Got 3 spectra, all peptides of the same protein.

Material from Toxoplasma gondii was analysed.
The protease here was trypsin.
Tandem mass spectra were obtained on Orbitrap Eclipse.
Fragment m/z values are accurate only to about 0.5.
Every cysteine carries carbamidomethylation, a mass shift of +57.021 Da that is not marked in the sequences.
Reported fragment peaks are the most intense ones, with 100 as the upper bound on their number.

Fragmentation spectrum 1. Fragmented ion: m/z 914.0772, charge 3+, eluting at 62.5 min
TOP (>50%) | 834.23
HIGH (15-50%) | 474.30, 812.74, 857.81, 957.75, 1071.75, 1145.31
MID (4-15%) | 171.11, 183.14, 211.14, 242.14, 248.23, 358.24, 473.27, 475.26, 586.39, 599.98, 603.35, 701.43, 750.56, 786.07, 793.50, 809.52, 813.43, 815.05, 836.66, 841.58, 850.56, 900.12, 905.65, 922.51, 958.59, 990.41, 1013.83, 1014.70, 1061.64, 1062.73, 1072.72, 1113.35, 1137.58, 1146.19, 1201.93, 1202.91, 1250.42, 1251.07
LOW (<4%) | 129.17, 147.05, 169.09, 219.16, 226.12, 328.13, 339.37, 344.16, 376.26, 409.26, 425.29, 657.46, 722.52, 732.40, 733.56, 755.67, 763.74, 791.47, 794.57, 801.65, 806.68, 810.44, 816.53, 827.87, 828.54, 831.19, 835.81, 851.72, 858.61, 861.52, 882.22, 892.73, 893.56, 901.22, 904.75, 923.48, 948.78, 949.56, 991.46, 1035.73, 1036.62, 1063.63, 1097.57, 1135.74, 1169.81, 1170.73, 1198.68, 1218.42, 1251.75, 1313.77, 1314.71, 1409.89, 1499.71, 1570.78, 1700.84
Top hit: IGAPLM[+15.9949]DIDVEAGEDHAEEEEPETK (99%)
Peak assignments:
| m/z | ion |
|---|---|
| 147.05 | y1 |
| 248.23 | y2 |
| 474.30 | y4 |
| 603.35 | y5 |
| 732.40 | y6 |
| 861.52 | y7 |
| 990.41 | y8 |
| 1061.64 | y9 |
| 1198.68 | y10 |
| 1499.71 | y13 |
| 750.56 | y13++ |
| 1570.78 | y14 |
| 786.07 | y14++ |
| 850.56 | y15++ |
| 900.12 | y16++ |
| 957.75 | y17++ |
| 1013.83 | y18++ |
| 1071.75 | y19++ |
| 1145.31 | y20++ |
| 857.81 | y23+++ |
| 171.11 | b2 |
| 242.14 | b3 |
| 339.37 | b4 |
| 1170.73 | b11 |
| 129.17 | y1-H2O |
| 809.52 | b8-H2O |
| 475.26 | y4 iso1 |
| 810.44 | b8-H2O iso1 |
| 1062.73 | y9 iso1 |

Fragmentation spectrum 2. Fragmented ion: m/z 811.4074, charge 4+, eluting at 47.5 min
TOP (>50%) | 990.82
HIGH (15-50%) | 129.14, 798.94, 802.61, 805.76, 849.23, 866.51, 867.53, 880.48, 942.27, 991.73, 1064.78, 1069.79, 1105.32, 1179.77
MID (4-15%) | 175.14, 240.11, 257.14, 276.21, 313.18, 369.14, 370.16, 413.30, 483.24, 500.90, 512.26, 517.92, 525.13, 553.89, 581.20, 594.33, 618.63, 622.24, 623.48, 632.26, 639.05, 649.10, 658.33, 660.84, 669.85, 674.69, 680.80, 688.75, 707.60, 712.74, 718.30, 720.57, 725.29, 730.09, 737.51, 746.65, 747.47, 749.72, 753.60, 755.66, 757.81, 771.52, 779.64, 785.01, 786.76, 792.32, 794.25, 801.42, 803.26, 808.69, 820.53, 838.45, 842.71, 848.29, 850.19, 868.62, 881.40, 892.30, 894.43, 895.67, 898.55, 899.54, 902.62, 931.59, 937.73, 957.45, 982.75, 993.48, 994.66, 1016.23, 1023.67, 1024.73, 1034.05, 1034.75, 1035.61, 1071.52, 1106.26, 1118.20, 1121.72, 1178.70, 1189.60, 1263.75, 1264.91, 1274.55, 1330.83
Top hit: ERPAPVSEPAAASPSVGAEASSTTFSASPATRR (99%)
Peak assignments:
| m/z | ion |
|---|---|
| 175.14 | y1 |
| 785.01 | y15++ |
| 820.53 | y16++ |
| 849.23 | y17++ |
| 942.27 | y19++ |
| 990.82 | y20++ |
| 660.84 | y20+++ |
| 1034.05 | y21++ |
| 1069.79 | y22++ |
| 1105.32 | y23++ |
| 276.21 | b5++ |
| 737.51 | b7 |
| 866.51 | b8 |
| 517.92 | b10++ |
| 802.61 | b17++ |
| 902.62 | b19++ |
| 313.18 | y2-H2O |
| 720.57 | y14++ or b7-NH3 |
| 898.55 | y18++ or y28+++ |
| 867.53 | b8 iso1 |

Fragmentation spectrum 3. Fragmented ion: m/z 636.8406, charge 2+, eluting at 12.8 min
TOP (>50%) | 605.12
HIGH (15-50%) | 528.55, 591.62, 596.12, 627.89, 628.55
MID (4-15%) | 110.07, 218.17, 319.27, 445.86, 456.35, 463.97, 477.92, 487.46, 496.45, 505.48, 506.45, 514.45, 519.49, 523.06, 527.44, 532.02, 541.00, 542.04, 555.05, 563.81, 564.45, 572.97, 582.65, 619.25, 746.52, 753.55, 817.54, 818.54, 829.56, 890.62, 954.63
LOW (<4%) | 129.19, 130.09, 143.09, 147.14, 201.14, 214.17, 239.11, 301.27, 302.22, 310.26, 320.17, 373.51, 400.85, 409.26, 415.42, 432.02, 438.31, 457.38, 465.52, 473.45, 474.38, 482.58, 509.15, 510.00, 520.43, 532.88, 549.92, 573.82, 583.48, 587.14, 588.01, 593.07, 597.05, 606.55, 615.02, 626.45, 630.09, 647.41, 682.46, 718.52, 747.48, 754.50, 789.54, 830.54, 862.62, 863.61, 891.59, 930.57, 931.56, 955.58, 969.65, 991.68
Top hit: M[+15.9949]RETLVAHTAK (99%)
Peak assignments:
| m/z | ion |
|---|---|
| 147.14 | y1 |
| 218.17 | y2 |
| 319.27 | y3 |
| 456.35 | y4 |
| 527.44 | y5 |
| 746.52 | b6 |
| 817.54 | b7 |
| 954.63 | b8 |
| 477.92 | b8++ |
| 528.55 | b9++ |
| 129.19 | y1-H2O |
| 438.31 | y4-H2O |
| 415.42 | b3-H2O |
| 519.49 | b9-H2O++ |
| 506.45 | a4 |
| 563.81 | y10++ or b10++ |
| 627.89 | parent-H2O++ |
| 110.07 | imm(H) |
| 457.38 | y4 iso1 |
| 747.48 | b6 iso1 |
| 818.54 | b7 iso1 |
| 955.58 | b8 iso1 |

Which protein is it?
Dihydrolipoamide acetyltransferase component of pyruvate dehydrogenase complex (TGME49_319920, A0A125YJJ9).

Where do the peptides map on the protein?
IGAPLMDIDVEAGEDHAEEEEPETK (138-162), ERPAPVSEPAAASPSVGAEASSTTFSASPATRR (163-195), MRETLVAHTAK (468-478).

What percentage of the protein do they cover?
69 of the 669 residues, or 10%.